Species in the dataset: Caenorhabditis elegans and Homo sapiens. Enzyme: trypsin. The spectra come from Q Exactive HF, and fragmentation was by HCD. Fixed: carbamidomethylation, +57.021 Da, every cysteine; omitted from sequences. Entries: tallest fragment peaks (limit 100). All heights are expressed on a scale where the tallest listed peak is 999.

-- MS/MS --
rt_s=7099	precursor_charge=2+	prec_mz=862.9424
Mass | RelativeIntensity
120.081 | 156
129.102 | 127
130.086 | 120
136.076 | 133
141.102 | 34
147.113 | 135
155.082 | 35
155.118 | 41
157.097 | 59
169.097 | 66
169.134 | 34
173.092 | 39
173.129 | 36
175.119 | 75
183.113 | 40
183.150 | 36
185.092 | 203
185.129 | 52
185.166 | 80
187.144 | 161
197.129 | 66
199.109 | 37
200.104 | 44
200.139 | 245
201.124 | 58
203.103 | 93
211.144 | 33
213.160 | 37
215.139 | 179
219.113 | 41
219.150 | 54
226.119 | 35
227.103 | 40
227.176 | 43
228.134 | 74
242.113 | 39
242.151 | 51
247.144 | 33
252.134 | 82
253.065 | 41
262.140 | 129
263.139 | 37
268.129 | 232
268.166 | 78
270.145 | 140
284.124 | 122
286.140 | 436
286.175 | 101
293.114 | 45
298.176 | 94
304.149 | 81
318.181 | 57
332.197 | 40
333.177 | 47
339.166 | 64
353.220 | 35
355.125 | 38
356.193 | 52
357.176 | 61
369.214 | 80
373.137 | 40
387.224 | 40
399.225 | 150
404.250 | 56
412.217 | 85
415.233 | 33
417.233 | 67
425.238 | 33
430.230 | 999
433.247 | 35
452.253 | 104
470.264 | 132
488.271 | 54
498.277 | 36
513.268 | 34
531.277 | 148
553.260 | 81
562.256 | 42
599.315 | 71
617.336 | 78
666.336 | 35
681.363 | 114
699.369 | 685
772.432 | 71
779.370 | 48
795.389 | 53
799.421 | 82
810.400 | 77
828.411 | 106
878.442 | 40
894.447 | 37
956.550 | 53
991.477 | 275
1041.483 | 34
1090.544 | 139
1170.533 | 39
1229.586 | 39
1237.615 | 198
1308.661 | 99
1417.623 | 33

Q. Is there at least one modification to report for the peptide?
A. No reportable modification.

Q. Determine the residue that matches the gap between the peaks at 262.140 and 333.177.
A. Delta = 71.037; match: alanine (A) (residue mass 71.037).

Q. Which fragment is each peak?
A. y1 +K = 147.113; y2 +D = 262.140; y3 +A = 333.177; y4 +P = 430.230; y5 +T = 531.277; y7 +PA = 699.369; y8 +E = 828.411; y9 +Y = 991.477; y10 +V = 1090.544; y11 +F = 1237.615; b2 +TT = 203.103; b3 +T = 304.149; b4 +L = 417.233; b5 +A = 488.271; y1-H2O = 129.102; y1-NH3 = 130.086; y4-H2O = 412.217; y5-H2O = 513.268; y7-H2O = 681.363; y8-H2O = 810.400; b2-H2O = 185.092; b3-H2O = 286.140; b4-H2O = 399.225; b5-H2O = 470.264; b6-H2O = 617.336; int PA-CO = 141.102; int AT-H2O = 155.082; int PA = 169.097; int AT = 173.092; int LA = 185.129; int TL-CO = 187.144; int TL-H2O = 197.129; int TP = 199.109; int TL = 215.139; int AF = 219.113; int FV-CO = 219.150; int EP = 227.103; int FV = 247.144; int PAT-H2O = 252.134; int VY = 263.139; int TLA-H2O = 268.166; int PAT = 270.145; int PAD = 284.124; int TLA = 286.175; int YE = 293.114; int AFV = 318.181; int LAF = 332.197; int TTLA = 387.224; int TLAF = 433.247; int PATPAD = 553.260; immonium F = 120.081; immonium Y = 136.076

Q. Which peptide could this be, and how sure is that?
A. TTTLAFVYEPATPADK
Estimated confidence: 99%

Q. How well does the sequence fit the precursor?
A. The calculated m/z equals 862.9407; accordingly, the error equals +2.0 ppm.